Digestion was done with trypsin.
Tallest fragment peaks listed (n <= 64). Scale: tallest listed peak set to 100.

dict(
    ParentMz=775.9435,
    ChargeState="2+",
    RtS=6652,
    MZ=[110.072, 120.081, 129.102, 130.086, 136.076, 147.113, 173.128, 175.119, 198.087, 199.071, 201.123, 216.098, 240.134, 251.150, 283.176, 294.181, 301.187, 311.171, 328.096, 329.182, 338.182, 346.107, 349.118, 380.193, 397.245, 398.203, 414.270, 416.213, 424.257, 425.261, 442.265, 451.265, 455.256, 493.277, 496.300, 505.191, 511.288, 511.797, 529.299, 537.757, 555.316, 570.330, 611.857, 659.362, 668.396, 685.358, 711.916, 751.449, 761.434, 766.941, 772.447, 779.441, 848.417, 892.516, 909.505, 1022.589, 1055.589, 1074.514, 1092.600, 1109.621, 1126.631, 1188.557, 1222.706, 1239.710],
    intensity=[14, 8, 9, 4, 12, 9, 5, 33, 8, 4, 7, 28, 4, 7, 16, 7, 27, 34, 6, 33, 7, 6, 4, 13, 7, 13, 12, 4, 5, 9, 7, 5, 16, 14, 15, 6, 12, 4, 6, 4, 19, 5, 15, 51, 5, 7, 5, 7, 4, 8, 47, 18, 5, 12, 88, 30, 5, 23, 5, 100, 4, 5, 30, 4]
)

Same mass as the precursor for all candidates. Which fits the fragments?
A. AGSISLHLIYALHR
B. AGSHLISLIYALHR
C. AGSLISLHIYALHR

Candidate C. Tally of matched b and y ions: 20 for A, 13 for B and 23 for C.

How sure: 99%
Fragment ions:
m/z 110.072: Imm-H
m/z 136.076: Imm-Y
m/z 173.128: int SL-CO
m/z 175.119: y1
m/z 198.087: b3-H2O
m/z 201.123: int SL
m/z 216.098: b3
m/z 251.150: int LH
m/z 301.187: a4
m/z 311.171: b4-H2O
m/z 329.182: b4
m/z 338.182: int SLH
m/z 414.270: a5
m/z 424.257: b5-H2O
m/z 425.261: y3
m/z 442.265: b5
m/z 451.265: int ISLH
m/z 455.256: y7(2+)
m/z 496.300: y4
m/z 511.288: b6-H2O
m/z 511.797: y8(2+)
m/z 529.299: b6
m/z 555.316: y9(2+)
m/z 611.857: y10(2+)
m/z 659.362: y5
m/z 668.396: y11(2+)
m/z 711.916: y12(2+)
m/z 751.449: a8
m/z 761.434: b8-H2O
m/z 766.941: precursor-H2O(2+)
m/z 772.447: y6
m/z 779.441: b8
m/z 909.505: y7
m/z 1022.589: y8
m/z 1055.589: b10
m/z 1092.600: y9-NH3
m/z 1109.621: y9
m/z 1126.631: b11
m/z 1222.706: y10
m/z 1239.710: b12